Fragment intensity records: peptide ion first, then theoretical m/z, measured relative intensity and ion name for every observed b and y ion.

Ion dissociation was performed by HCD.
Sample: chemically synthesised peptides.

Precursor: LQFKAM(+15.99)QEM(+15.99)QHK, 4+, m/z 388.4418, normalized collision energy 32
147.1128	999	y(1)
242.1499	372	b(2)
280.1365	83	y(4)^2+
284.1717	932	y(2)
344.6578	47	y(5)^2+
408.6871	110	y(6)^2+
412.2303	209	y(3)
437.2058	131	y(10)^3+
468.8848	111	b(11)^3+
482.2048	96	y(7)^2+
517.7233	183	y(8)^2+
559.2657	646	y(4)
581.7708	304	y(9)^2+
634.2941	50	b(10)^2+
655.3050	51	y(10)^2+
688.3083	390	y(5)
816.3669	209	y(6)
1034.4393	43	y(8)

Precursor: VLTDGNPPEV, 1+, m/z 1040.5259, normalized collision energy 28
213.1598	5	b(2)
344.1816	40	y(3)
441.2344	999	y(4)
555.2773	40	y(5)
600.2988	38	b(6)
697.3515	38	b(7)
828.3734	6	y(8)
923.4469	12	b(9)

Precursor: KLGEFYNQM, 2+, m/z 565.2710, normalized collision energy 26
150.0583	639	y(1)
242.1863	156	b(2)
278.1169	350	y(2)
299.2078	55	b(3)
369.6947	51	b(6)^2+
392.1598	152	y(3)
426.7162	490	b(7)^2+
428.2504	374	b(4)
490.7455	374	b(8)^2+
555.2231	55	y(4)
575.3188	818	b(5)
702.2916	68	y(5)
738.3821	999	b(6)
852.4250	980	b(7)
888.3557	22	y(7)
980.4836	801	b(8)